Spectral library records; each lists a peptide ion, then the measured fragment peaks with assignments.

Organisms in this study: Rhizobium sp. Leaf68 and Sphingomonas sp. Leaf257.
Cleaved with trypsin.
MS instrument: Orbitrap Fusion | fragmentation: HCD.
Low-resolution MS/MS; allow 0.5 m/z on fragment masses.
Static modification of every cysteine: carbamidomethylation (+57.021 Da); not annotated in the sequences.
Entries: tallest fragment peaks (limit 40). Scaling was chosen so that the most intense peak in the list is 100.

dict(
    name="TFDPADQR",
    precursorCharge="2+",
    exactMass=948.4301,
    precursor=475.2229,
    data=[(221.13,100.0,"a2"),(586.30,82.9,"y5"),(303.20,46.0,"y2"),(701.34,17.8,"y6"),(293.68,17.0,"y5(2+)"),(120.05,14.5,"immonium F"),(249.12,14.5,"b2"),(289.23,13.3),(364.06,11.1,"b3"),(458.36,10.5),(587.17,10.0,"y5 iso1"),(457.31,9.9),(175.12,9.7,"y1"),(304.21,9.3),(574.32,9.1),(461.29,7.6,"b4"),(489.19,6.7,"y4"),(646.30,6.4),(575.30,6.1),(645.34,6.0),(263.16,5.5),(222.11,5.0),(569.34,4.8,"y5-NH3"),(176.05,4.6),(129.12,4.6),(462.31,4.5),(284.15,4.3),(185.11,4.1),(177.13,4.1),(143.12,4.1),(157.03,4.1,"y1-H2O"),(375.16,3.8),(517.51,3.7),(141.05,3.6),(401.26,3.6,"y3-NH3"),(286.19,3.5,"y2-NH3"),(439.40,3.4),(351.40,3.3),(452.86,3.3),(469.31,3.2)]
)
Assignment confidence: very strong, 99%

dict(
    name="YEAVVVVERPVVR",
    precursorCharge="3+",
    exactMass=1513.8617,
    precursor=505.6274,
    data=[(611.87,100.0,"y11(2+)"),(136.10,46.6,"immonium Y"),(612.48,38.1),(676.51,37.7,"y12(2+)"),(526.91,31.5,"y9(2+)"),(265.08,29.3,"a2"),(576.39,24.4,"y10(2+)"),(797.44,18.8),(293.15,17.9,"b2"),(185.19,14.1),(175.06,13.1,"y1"),(364.09,8.5,"b3"),(667.43,8.4,"y12-H2O(2+)"),(435.22,8.2,"a4"),(313.85,8.0,"y5(2+)"),(477.35,7.4,"y8(2+)"),(202.12,7.4),(837.46,7.1,"y7-NH3"),(171.08,6.9),(427.95,6.6,"y7(2+)"),(798.46,6.5),(738.52,6.0),(213.17,5.2),(582.40,5.2),(470.28,4.8,"y4"),(677.29,4.5),(936.60,4.4,"y8-NH3"),(527.84,4.0),(1048.70,3.8),(199.12,3.8),(201.10,3.4),(143.13,3.4),(129.09,3.4),(270.14,3.3),(650.69,3.3),(173.09,3.1),(266.00,2.9),(147.00,2.9),(681.47,2.8),(708.12,2.7)]
)
Assignment confidence: very strong, 99%

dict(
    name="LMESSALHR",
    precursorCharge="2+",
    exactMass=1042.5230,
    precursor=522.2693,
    data=[(799.43,100.0,"y7"),(217.16,77.9,"a2"),(169.11,66.3),(670.42,64.1,"y6"),(245.10,33.9,"b2"),(465.88,30.4,"y8(2+)"),(175.06,22.8,"y1"),(583.37,20.7,"y5"),(506.87,20.5),(496.28,17.9,"y4"),(800.46,16.0,"y7 iso1"),(391.30,15.4,"y7-H2O(2+)"),(513.27,14.6,"parent-H2O(2+)"),(129.08,14.0),(930.49,13.6,"y8"),(781.44,12.9,"y7-H2O"),(615.41,12.4),(400.19,12.0,"y7(2+)"),(312.16,11.9,"y2"),(285.18,11.9),(518.15,11.4),(671.35,10.2,"y6 iso1"),(514.15,9.8),(425.28,9.4,"y3"),(448.11,8.9),(463.92,8.9),(415.18,8.5),(653.82,8.2),(261.05,7.9),(120.09,7.2),(440.95,6.9),(286.16,6.8),(772.45,6.7),(456.37,6.3),(629.07,6.2),(374.33,5.9,"b3"),(401.31,5.9),(504.38,5.6),(233.11,5.5),(428.23,5.4)]
)
Assignment confidence: very strong, 99%

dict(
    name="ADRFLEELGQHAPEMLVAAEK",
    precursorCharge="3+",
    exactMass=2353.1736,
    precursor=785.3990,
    data=[(648.95,100.0,"b11(2+)"),(987.51,90.5,"y9"),(684.48,83.0,"b12(2+)"),(919.59,45.8,"b16(2+)"),(635.01,43.0),(670.60,36.4),(988.55,28.4,"y9 iso1"),(862.70,26.4),(779.71,25.5,"parent-H2O(3+)"),(863.58,23.8),(1058.60,21.4,"y10"),(797.60,21.2,"b14(2+)"),(969.18,19.6,"b17(2+)"),(763.77,19.3),(1040.32,18.4,"b19(2+)"),(598.36,17.5,"y11(2+)"),(557.48,17.0),(861.43,16.3,"b7"),(1004.67,16.1,"b18(2+)"),(418.21,15.9,"y4"),(747.57,15.9,"y14(2+)"),(640.02,15.9,"b11-H2O(2+)"),(147.11,15.5,"y1"),(129.03,15.4,"y1-H2O"),(1159.60,14.5,"b10"),(641.23,14.1),(920.47,13.6),(626.74,13.4),(649.76,13.1),(685.34,12.6),(723.77,12.4,"y19(3+) or b13-H2O(2+)"),(110.20,11.7,"immonium H"),(776.72,11.5),(1031.55,10.9,"b9"),(209.02,10.4),(732.32,10.3,"b6"),(905.74,10.1),(130.02,10.0),(974.50,9.0,"b8"),(712.40,8.2)]
)
Assignment confidence: very strong, 99%

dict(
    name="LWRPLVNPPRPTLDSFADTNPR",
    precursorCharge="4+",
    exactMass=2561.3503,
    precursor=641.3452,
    data=[(828.72,100.0,"b14(2+)"),(872.25,93.8,"b15(2+)"),(120.09,87.5,"immonium F"),(863.29,73.5),(602.34,68.6,"y5"),(673.41,63.3,"y6"),(487.28,59.9,"y4"),(842.61,43.0,"y15(2+)"),(873.15,27.6),(829.53,24.6),(945.76,23.3,"b16(2+)"),(794.09,22.4,"y14(2+)"),(159.09,18.9,"immonium W"),(272.13,18.4,"y2"),(931.79,17.8),(867.76,17.4),(864.16,17.3),(603.28,16.6,"y5 iso1"),(817.44,16.6,"y21(3+)"),(674.37,16.4,"y6 iso1"),(130.08,15.3),(946.44,15.1),(879.46,14.7,"b7"),(440.38,13.8,"b7(2+)"),(666.39,13.7,"b5"),(714.55,13.5,"b12(2+)"),(824.26,12.5),(386.33,12.2,"y3"),(765.54,12.1,"b6"),(456.10,12.0),(615.63,11.3,"b10(2+)"),(757.10,10.9),(635.65,10.9),(766.46,10.6),(488.37,10.5,"y4 iso1"),(771.55,10.2),(820.53,10.2,"y7"),(858.31,9.7),(755.28,9.6,"y20(3+)"),(319.69,9.5)]
)
Assignment confidence: very strong, 99%